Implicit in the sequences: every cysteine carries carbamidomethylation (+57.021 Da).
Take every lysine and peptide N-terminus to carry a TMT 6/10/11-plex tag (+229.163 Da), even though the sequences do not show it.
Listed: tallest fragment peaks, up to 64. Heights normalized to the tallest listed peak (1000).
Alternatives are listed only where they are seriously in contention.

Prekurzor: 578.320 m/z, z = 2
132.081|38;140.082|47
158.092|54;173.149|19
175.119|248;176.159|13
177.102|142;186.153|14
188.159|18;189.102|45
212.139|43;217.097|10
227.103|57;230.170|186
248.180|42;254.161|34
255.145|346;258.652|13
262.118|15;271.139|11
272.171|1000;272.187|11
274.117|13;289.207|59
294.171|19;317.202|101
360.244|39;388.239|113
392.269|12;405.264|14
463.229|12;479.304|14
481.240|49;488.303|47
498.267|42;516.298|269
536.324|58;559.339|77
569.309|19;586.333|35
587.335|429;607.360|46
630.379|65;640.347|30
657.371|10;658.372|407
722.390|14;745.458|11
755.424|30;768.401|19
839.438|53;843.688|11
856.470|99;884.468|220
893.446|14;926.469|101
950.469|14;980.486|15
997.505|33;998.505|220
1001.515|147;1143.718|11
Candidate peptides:
- SAQAAPEPR 99%
Monoisotopic mass: 1154.6247 Da | Matched intensity: 76% | Backbone bonds with an ion: 8 of 8 | Precursor neutral mass: 1154.625 Da | Order not shown by the fragments: none
Ions assigned:
158.09  y1-17
175.12  y1
227.10  PE internal
230.17  whole tag
254.16  y2-18
255.15  y2-17
271.14  AQA internal
272.17  y2
289.21  a1
317.20  b1
360.24  a2
388.24  b2
481.24  y4-17
488.30  a3
498.27  y4
516.30  b3
559.34  a4
569.31  y5
587.34  b4
630.38  a5
640.35  y6
658.37  b5
755.42  b6
768.40  y7
839.44  y8
856.47  a7
884.47  b7

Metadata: Sample source (organism): Homo sapiens. Conditions of this sample: material: lung tissue; clinical group: never-smoker lung adenocarcinoma without EGFR or ALK alteration; extract: tryptic peptides, high-pH reversed-phase fraction, global proteome; fraction: 15. The digesting enzyme was trypsin. MS instrument: Q Exactive | fragmentation: HCD.